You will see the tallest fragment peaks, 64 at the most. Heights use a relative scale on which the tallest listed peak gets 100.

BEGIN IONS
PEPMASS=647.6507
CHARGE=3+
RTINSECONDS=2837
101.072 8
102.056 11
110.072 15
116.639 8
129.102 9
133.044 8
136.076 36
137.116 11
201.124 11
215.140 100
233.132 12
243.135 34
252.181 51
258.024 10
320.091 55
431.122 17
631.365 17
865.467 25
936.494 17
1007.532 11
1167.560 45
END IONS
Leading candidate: IEGDM(ox)IVC(cam)AAYAHELPK(+8)
Certainty: 90%
PTMs: oxidation on M5, carbamidomethylation on C8 and a heavy SILAC label on K17 | Chemical formula: C78[13C]6H133N19[15N]2O27S2 | Calculated mass: 1939.9263 Da | Order taken from the database: I1-E2, G3-V7, Y11-A12, H13-L15, P16-K17
Labelled peaks: 215.140 a2+ | 320.091 int(GDM(ox)) | 252.181 y2+ | 1167.560 y10+ | 136.076 immonium Y | 243.135 b2+ | 865.467 y7+ | 631.365 y5+ | 936.494 y8+ | 110.072 immonium H | 102.056 immonium E | 1007.532 y9+ | 137.116 y1-H2O+ | 133.044 immonium C(cam)

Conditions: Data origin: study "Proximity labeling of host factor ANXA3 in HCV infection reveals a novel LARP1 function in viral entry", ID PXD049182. The sample: organism: Homo sapiens; hepatitis C virus; strain: Huh7.5; material: cell lysate streptavidin pull-down; extract: biotinylated proteins, streptavidin enrichment, in-gel trypsin digest. Proteolysis was carried out with trypsin. Precursors were fragmented using HCD; instrument: Q Exactive.